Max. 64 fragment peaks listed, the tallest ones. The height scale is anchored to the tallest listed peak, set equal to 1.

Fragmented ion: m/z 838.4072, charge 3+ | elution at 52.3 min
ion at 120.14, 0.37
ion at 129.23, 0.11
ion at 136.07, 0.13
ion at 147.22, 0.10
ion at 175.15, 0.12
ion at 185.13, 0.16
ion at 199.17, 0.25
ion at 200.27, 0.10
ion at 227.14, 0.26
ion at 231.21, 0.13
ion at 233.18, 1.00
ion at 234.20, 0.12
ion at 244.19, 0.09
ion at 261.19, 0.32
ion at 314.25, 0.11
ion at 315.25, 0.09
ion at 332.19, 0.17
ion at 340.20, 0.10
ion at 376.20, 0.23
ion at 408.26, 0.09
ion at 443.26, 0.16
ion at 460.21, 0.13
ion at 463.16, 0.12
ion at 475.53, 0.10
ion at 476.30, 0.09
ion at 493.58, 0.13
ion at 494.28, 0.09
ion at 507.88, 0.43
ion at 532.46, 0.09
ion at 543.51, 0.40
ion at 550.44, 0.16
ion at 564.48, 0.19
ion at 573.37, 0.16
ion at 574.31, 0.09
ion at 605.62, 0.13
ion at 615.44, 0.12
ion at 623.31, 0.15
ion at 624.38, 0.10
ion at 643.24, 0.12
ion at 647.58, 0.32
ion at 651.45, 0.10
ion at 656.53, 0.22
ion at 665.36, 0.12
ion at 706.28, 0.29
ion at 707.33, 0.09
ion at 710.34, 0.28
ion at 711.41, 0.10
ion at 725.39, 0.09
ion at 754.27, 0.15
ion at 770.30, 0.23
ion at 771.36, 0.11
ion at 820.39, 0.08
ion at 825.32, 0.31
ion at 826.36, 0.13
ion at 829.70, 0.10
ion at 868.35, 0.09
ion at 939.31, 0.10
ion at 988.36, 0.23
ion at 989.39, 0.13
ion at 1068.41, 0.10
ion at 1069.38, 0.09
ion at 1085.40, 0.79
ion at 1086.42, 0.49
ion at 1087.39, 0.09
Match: FIM(+15.99)DKHPEITTVPYDSYQNAK (99%)
Theoretical neutral mass: 2512.1944 Da
Matched intensity: 55%
Observed mass: 2512.200 Da
Order not shown by the fragments: F1-I2, D4-K5, H6-E8, N19-A20
Fragment annotation: 120.14: imm(F); 136.07: imm(Y); 147.22: y1; 233.18: a2; 261.19: b2; 332.19: y3; 408.26: b3; 443.26: y4-NH3 or b7++; 460.21: y4; 507.88: b8++; 543.51: y9++; 564.48: b9++; 623.31: y5; 643.24: y11++; 651.45: b5; 665.36: b11++; 710.34: y6; 711.41: y6 13C; 825.32: y7; 826.36: y7 13C; 988.36: y8; 989.39: y8 13C; 1068.41: y9-NH3; 1085.40: y9; 1086.42: y9 13C

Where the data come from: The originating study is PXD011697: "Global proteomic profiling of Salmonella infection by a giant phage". The specimen is from Salmonella phage SPN3US. Experimental condition: material: cells; medium: M9CA medium with glucose. The protease here was trypsin. Acquisition was done on Orbitrap Fusion Lumos. The fragment scans are low resolution (about ±0.5 m/z).